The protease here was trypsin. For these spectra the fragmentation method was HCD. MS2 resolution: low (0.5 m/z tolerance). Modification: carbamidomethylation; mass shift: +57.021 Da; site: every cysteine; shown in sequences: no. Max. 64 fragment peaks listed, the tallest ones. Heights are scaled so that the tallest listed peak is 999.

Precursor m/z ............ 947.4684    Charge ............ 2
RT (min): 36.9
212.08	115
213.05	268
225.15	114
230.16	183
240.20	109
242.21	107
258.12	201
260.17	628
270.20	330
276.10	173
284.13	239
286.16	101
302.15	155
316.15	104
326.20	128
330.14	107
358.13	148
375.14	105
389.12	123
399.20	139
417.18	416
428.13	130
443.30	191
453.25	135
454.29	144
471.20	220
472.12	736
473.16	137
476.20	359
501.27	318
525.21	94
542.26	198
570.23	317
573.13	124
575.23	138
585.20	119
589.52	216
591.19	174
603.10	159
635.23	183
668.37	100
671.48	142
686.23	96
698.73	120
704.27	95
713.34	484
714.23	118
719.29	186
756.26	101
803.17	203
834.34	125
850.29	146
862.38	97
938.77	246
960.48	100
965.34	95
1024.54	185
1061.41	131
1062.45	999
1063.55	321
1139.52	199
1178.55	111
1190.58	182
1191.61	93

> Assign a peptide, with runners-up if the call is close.
1. TSIDWTKPSGGEYPDIK: secure

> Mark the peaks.
260.17 y2, 375.14 y3, 472.12 y4, 635.23 y5, 965.34 y9, 1062.45 y10, 1190.58 y11, 302.15 b3, 417.18 b4, 603.10 b5, 704.27 b6, 242.21 y2-H2O, 358.13 y3-NH3, 284.13 b3-H2O, 399.20 b4-H2O, 585.20 b5-H2O, 686.23 b6-H2O, 389.12 a4, 575.23 a5, 473.16 y4 iso1, 1063.55 y10 iso1, 1191.61 y11 iso1

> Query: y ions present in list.
y2, y3, y4, y5, y9, y10 and y11.

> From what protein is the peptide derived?
Putative L,D-transpeptidase YciB (yciB, C0SP99), residues 48 to 64.